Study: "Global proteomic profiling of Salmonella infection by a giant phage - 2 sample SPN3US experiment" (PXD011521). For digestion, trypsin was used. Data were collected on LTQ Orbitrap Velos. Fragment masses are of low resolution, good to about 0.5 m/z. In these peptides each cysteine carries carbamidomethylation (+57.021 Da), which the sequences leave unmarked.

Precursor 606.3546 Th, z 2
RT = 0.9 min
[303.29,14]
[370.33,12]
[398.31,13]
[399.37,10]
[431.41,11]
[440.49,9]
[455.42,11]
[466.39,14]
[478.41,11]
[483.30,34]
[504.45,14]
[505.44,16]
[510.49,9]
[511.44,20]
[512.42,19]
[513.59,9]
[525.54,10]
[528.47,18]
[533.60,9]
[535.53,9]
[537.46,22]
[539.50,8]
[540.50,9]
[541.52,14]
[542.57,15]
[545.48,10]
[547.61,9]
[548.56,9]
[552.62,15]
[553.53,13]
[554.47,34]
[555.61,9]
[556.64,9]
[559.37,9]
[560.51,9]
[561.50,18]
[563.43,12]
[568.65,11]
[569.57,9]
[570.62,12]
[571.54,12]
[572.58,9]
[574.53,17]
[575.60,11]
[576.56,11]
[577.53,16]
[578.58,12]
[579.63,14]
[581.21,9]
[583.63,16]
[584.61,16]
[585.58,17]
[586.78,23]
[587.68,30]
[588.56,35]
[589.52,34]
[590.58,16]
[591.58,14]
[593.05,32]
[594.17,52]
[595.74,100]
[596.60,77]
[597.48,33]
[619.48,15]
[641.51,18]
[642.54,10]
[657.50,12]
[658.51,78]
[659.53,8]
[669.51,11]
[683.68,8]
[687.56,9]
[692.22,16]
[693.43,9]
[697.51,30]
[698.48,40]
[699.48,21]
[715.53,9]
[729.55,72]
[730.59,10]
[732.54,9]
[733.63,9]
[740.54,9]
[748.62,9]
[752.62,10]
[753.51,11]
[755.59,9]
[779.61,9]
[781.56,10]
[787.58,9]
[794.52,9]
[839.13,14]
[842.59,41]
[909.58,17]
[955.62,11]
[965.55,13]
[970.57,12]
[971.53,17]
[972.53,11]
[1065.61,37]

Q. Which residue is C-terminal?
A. K (lysine).

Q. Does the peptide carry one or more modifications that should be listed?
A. No, none to report.

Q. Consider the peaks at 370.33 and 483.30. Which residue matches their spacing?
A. That is a gap of 112.97, so it matches leucine or isoleucine (L/I) (residue mass 113.08).

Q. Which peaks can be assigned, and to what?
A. y3 303.29, b4 370.33, y4 431.41, b5-NH3 466.39, b5 483.30, b6 554.47, b6 M+1 555.61, y7 658.51, y7 M+1 659.53, y8 729.55, y8 M+1 730.59, b9 781.56, y9 842.59, b10 909.58, y10 955.62, b12 1065.61

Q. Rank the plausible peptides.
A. ANALLAGGLQGVK, 0.99

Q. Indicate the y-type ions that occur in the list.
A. y3, y4, y7, y8, y9 and y10.

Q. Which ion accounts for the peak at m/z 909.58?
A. The signal at m/z 909.58 corresponds to b10, namely the first 10 residues (ANALLAGGLQ), charge 1+.

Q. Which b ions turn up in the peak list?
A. b4, b5, b6, b9, b10 and b12.

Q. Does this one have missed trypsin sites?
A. None.